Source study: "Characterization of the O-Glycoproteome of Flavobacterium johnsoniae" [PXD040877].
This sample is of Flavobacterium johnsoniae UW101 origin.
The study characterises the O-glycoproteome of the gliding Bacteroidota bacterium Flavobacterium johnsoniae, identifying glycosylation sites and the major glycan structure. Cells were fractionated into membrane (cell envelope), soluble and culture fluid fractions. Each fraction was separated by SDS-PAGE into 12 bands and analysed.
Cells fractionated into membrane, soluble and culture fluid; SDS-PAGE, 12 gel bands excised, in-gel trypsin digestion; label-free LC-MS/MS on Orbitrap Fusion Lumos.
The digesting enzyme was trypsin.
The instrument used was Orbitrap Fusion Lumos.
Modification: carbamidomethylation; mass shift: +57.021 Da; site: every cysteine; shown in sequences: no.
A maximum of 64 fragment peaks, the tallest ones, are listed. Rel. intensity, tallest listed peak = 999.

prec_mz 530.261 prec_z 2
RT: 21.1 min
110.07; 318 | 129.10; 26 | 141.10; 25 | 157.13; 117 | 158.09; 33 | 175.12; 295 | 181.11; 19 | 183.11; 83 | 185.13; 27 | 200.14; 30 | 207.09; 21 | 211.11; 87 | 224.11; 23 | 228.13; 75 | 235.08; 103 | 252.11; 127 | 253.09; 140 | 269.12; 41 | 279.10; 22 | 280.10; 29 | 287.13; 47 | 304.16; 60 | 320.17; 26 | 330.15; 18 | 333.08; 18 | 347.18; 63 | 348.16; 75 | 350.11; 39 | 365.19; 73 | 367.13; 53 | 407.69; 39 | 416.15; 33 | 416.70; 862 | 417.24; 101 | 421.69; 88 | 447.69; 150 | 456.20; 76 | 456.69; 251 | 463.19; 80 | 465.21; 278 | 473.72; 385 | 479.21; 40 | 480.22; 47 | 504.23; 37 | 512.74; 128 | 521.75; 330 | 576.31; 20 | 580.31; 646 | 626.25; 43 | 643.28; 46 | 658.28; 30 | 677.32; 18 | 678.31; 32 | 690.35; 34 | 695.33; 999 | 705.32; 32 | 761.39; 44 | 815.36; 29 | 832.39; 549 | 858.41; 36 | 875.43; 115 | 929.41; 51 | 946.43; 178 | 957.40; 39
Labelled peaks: 110.07 [immonium H]; 158.09 [y1-NH3]; 175.12 [y1]; 200.14 [a2]; 211.11 [b2-NH3]; 224.11 [internal NH-CO]; 228.13 [b2]; 252.11 [internal NH]; 253.09 [internal HD]; 279.10 [internal DY]; 287.13 [y2-NH3]; 304.16 [y2]; 347.18 [b3-H2O]; 365.19 [b3]; 367.13 [internal NHD]; 407.69 [y6-H2O^2]; 416.15 [internal HDY]; 416.70 [y6^2]; 417.24 [y3]; 463.19 [b4-NH3]; 465.21 [y7-NH3^2]; 473.72 [y7^2]; 480.22 [b4]; 521.75 [prec-NH3^2]; 580.31 [y4]; 626.25 [b5-NH3]; 643.28 [b5]; 677.32 [y5-H2O]; 678.31 [y5-NH3]; 695.33 [y5]; 815.36 [y6-NH3]; 832.39 [y6]; 929.41 [y7-NH3]; 946.43 [y7]
Putative peptide: INHDYIER
Reliability: 0.99
PTMs: none | Monoisotopic mass: 1058.5145 Da | Matched intensity: 78% | Source protein: Candidate esterase Carbohydrate esterase family 1 (Fjoh_4810, A5FAG7) | Location: 237-244 | Protein's organism: Flavobacterium johnsoniae | Observed mass: 1058.507 Da | Order taken from the database: none